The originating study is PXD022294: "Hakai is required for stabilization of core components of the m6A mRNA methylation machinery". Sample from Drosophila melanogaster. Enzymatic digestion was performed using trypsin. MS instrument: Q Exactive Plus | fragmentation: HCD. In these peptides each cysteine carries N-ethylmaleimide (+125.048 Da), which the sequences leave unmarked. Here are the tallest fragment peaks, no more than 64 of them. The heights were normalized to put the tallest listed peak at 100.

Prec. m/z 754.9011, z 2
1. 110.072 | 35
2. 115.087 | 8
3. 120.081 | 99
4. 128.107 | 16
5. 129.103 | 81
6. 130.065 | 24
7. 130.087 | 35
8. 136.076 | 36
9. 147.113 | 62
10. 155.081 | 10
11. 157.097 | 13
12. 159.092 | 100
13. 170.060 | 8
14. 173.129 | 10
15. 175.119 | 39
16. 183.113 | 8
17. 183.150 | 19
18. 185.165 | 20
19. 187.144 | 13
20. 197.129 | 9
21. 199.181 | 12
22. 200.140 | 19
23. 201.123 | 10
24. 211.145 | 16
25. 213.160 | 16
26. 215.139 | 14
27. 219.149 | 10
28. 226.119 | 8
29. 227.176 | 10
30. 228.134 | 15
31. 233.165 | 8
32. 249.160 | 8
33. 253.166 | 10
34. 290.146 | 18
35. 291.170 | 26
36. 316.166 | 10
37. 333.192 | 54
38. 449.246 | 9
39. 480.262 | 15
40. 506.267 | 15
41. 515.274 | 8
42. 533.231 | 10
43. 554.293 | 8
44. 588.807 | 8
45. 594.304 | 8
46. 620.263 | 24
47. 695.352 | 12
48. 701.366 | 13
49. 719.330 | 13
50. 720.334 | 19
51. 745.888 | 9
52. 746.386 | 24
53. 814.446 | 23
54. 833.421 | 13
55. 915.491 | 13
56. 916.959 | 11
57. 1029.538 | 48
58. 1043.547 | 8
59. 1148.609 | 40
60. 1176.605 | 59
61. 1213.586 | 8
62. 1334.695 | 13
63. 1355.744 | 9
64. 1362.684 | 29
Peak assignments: 147.113 -> y1 +K, 333.192 -> y2 +W, 480.262 -> y3 +F, 594.304 -> y4 +N, 695.352 -> y5 +T, 1213.586 -> y9, 554.293 -> b4, 701.366 -> b5 +F, 814.446 -> b6 +I, 915.491 -> b7 +T, 1029.538 -> b8 +N, 515.274 -> b8^2, 1176.605 -> b9 +F, 588.807 -> b9^2, 1362.684 -> b10 +W, 129.103 -> y1-H2O, 130.087 -> y1-NH3, 316.166 -> y2-NH3, 449.246 -> b7-H2O^2, 506.267 -> b8-H2O^2, 1148.609 -> a9, 1334.695 -> a10, 745.888 -> precursor-H2O^2, 746.386 -> precursor-NH3^2, 187.144 -> internal-IT-CO, 197.129 -> internal-IT-H2O, 215.139 -> internal-IT, 120.081 -> imm. F, 159.092 -> imm. W
First choice: (+26)-IREEFITNFWK
Confidence: speculative
Neutral mass: 1507.788 Da